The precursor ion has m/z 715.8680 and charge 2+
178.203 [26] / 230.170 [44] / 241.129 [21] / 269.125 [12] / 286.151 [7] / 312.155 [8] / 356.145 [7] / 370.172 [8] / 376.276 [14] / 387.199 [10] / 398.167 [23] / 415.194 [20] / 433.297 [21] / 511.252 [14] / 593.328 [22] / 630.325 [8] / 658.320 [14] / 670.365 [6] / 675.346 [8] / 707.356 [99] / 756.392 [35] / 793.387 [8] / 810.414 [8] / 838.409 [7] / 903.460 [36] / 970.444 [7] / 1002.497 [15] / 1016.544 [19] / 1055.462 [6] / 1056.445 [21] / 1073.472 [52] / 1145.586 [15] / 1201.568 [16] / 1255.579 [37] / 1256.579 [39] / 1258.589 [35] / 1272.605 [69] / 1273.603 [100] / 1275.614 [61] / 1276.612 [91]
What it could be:
1. REEIFYC[+57.0215]GK[+229.1629] [0.99]
Modifications: carbamidomethylation on C7 and a TMT 6/10/11-plex tag on K9
Formula: C61[13C]4H100N15[15N]O18S
Calculated mass: 1429.7227 Da
Intensity explained: 41%
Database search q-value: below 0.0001
Protein: Aldo-keto reductase family 1 member D1 (Akr1d1, Q8VCX1)
Taxon: Mus musculus
Stretches of unproven order: R1-E2
Interpreted peaks: 230.170 intact tag, 269.125 b2-NH3, 286.151 b2, 376.276 y1, 387.199 a3, 398.167 b3-NH3, 415.194 b3, 433.297 y2, 511.252 b4-NH3, 593.328 y3, 658.320 b5-NH3, 675.346 b5, 707.356 p-NH3²⁺, 756.392 y4, 810.414 a6, 838.409 b6, 903.460 y5, 1016.544 y6, 1055.462 b8, 1145.586 y7

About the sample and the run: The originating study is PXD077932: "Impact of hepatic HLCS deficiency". Sample origin: Mus musculus. Experimental condition: run type: fraction series; material: liver; genotype: Hlcs floxed; time: 24 h fasted; tmt mix: eGFP-injected control and iCre-injected Hlcs liver knockout; fraction: 20. The peptides result from digestion with trypsin. The measurements used Orbitrap Fusion Lumos as the mass spectrometer and HCD for fragmentation.